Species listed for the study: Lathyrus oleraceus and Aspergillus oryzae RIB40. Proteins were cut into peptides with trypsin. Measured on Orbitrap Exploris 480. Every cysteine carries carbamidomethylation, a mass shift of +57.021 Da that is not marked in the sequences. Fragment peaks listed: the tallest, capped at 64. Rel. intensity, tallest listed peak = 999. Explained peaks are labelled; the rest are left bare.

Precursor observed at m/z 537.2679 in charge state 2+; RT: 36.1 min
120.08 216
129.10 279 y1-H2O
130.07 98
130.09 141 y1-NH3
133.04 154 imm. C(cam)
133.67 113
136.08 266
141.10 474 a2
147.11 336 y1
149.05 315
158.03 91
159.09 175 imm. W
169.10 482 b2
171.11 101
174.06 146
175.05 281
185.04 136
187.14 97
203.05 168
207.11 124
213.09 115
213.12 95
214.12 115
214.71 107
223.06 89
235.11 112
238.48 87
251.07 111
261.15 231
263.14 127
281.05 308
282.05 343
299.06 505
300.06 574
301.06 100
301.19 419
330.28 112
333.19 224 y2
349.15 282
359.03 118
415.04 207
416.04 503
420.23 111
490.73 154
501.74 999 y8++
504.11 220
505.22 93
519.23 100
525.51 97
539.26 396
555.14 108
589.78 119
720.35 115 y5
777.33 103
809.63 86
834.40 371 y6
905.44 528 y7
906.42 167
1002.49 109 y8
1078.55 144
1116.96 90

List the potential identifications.
APANNCIWK - 90%

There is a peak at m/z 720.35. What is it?
Ion: y5. m/z: 720.35. Corresponds to the last 5 residues (NCIWK), charge 1+.

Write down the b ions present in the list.
b2.